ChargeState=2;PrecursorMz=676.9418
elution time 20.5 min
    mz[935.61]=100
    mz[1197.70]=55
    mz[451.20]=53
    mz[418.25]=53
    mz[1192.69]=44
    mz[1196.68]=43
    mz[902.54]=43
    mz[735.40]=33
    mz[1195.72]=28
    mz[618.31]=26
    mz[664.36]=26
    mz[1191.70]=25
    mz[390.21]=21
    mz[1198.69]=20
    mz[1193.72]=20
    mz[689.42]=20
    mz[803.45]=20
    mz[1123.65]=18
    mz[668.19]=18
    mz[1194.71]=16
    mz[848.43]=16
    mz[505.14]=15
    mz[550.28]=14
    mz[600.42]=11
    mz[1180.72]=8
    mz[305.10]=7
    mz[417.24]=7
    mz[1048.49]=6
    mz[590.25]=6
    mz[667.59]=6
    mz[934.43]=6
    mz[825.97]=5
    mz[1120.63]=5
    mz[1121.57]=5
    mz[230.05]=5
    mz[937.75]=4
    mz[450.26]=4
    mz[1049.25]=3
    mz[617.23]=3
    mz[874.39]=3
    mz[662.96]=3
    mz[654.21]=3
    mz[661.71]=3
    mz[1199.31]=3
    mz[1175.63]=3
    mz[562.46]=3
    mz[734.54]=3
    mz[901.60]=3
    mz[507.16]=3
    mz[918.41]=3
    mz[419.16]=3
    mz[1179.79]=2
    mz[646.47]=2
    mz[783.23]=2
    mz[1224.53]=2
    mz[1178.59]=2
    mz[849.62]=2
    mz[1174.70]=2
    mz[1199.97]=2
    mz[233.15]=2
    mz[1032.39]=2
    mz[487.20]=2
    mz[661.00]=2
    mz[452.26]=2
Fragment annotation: {"y1 +K[+304.2054]": 451.20, "y2 +V": 550.28, "y3 +N": 664.36, "y4 +A": 735.40, "y5 +L": 848.43, "y6 +S": 935.61, "b1 +[+304.2054]-I": 418.25, "b2 +S": 505.14, "b3 +L": 618.31, "b4 +A": 689.42, "b5 +N": 803.45, "b6 +V": 902.54, "y6-17": 918.41, "b2-18": 487.20, "b3-18": 600.42, "a1": 390.21, "precursor-18^2": 668.19, "b1 isotope": 419.16, "y1 isotope": 452.26, "y5 isotope": 849.62}
Peptide call: [+304.2054]-ISLANVK[+304.2054]
Posterior probability: 99%
Theoretical neutral mass: 1351.8649 Da
Matched intensity: 54%
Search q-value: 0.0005
Protein's organism: Saccharomyces cerevisiae
Observed mass: 1351.869 Da
Residues the ladder does not order: none

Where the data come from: Origin (species): Saccharomyces cerevisiae. Proteins were subjected to digestion with trypsin. How were the ions fragmented? By CID. MS2 resolution: low (0.5 m/z tolerance).